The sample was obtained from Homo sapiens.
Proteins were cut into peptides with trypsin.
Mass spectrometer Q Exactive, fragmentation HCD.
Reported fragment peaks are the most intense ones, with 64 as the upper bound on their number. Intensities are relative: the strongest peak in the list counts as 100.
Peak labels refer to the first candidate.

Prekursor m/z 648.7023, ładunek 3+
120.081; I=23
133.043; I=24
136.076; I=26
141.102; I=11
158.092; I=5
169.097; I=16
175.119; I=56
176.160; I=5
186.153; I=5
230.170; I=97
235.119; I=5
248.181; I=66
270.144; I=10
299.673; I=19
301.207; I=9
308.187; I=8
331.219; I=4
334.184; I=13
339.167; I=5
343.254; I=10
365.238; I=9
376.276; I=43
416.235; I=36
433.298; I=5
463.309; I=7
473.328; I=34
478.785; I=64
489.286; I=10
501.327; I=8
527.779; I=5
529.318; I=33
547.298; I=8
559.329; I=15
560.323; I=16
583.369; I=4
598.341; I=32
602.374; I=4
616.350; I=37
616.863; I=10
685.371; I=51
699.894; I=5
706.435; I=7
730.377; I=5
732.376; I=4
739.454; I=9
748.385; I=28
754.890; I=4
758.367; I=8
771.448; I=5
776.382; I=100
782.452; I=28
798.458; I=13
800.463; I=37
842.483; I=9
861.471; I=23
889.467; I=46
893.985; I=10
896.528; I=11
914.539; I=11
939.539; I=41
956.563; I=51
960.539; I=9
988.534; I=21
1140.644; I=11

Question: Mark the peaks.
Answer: 133.043 (C(cam) immonium), 141.102 (internal-PA-CO), 158.092 (y1-NH3), 169.097 (internal-PA), 175.119 (y1), 230.170 (intact tag), 270.144 (internal-PAT), 301.207 (b1), 331.219 (y2), 416.235 (b2), 478.785 (y9^2), 501.327 (y4), 529.318 (b3), 583.369 (y5-NH3), 598.341 (b4-H2O), 616.350 (b4), 748.385 (a5), 758.367 (b5-H2O), 771.448 (y7-NH3), 776.382 (b5), 842.483 (y8-NH3), 861.471 (a6), 889.467 (b6), 939.539 (y9-NH3), 956.563 (y9), 960.539 (a7), 988.534 (b7)

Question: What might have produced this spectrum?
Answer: [TMT6plex]-ADLSC[Carbamidomethyl]LVPATSVAVRR - 99%

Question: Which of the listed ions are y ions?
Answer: y1, y2, y4 and y9.